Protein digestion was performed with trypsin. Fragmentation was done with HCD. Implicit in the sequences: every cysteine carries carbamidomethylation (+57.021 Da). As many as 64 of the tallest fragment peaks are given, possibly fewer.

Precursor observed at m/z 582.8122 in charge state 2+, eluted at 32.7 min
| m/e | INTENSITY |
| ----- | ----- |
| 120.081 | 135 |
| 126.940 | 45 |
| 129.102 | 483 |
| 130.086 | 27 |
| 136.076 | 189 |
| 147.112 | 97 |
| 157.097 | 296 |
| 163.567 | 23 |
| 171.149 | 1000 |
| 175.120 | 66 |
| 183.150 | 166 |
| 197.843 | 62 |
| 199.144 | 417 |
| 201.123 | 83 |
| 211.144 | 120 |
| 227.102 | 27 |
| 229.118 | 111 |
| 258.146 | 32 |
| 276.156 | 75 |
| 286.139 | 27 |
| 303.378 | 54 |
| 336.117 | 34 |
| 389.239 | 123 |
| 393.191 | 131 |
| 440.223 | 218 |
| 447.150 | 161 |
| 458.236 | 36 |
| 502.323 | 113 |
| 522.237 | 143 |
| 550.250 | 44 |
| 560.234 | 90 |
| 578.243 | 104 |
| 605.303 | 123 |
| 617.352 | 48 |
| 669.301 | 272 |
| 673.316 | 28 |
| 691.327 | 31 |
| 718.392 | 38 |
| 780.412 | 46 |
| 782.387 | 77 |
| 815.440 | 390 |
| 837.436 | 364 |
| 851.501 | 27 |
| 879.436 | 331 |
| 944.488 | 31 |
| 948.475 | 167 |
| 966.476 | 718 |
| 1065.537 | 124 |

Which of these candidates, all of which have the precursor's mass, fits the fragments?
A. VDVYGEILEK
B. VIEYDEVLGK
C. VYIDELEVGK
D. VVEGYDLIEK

(D)

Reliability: 0.99
Peak labels: y1 147.11, y2 276.16, y3 389.24, y4 502.32, y5 617.35, y6 780.41, y7 837.44, y8 966.48, y9 1065.54, b2 199.14, y1-18 129.10, y1-17 130.09, y2-18 258.15, y8-18 948.48, a2 171.15, int(VE-28) 201.12, int(VE) 229.12, int(VEG) 286.14, int(GYD) 336.12, Imm-Y 136.08